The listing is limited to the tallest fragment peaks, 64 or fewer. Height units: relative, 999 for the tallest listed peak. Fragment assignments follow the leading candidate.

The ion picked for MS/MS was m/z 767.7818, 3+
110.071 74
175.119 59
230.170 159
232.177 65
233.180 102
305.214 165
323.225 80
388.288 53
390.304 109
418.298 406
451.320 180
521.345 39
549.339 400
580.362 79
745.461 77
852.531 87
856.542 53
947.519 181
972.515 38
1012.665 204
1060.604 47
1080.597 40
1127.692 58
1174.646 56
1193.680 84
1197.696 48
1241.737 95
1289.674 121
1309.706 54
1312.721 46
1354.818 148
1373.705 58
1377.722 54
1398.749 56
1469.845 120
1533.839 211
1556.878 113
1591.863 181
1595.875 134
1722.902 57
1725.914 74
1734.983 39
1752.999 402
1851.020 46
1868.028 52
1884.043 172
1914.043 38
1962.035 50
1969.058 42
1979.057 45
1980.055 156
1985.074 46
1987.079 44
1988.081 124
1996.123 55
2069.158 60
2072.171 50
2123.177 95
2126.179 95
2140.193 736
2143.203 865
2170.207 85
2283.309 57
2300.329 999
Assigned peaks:
| m/z | ion |
|---|---|
| 451.320 | y1 +K(+304.21) |
| 580.362 | y2 +E |
| 1012.665 | y3 +K(+304.21) |
| 1127.692 | y4 +D |
| 1241.737 | y5 +N |
| 1354.818 | y6 +I |
| 1469.845 | y7 +D |
| 1556.878 | y8 +S |
| 1752.999 | y10 +PV |
| 1884.043 | y11 +M |
| 418.298 | b1 +(+304.21)-L |
| 549.339 | b2 +M |
| 745.461 | b4 +PV |
| 947.519 | b6 +SD |
| 1060.604 | b7 +I |
| 1174.646 | b8 +N |
| 1289.674 | b9 +D |
| 1851.020 | b11 +K(+304.21)E |
| 1734.983 | y10-H2O |
| 390.304 | a1 |
| 521.345 | a2 |
| 305.214 | intact tag |
ID: (+304.21)-LMPVSDINDK(+304.21)EK(+304.21) - 0.99
Cleavages seen: 10 of 11
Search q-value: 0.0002
Protein match: Amidophosphoribosyltransferase (Ppat, P35433)
Position in protein: 211-222
Taxon: Rattus norvegicus
Measured neutral mass: 2300.324 Da

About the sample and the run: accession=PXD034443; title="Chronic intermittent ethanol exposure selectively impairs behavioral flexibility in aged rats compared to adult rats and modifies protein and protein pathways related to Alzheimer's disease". The sample was obtained from Rattus norvegicus. Recorded for this sample: material: hippocampus; time: aged (70 weeks old at start); tmt mix: ethanol gavage and water gavage rats; fraction: 10. Digestion protease: trypsin. Measurements were performed with Q Exactive HF as the instrument.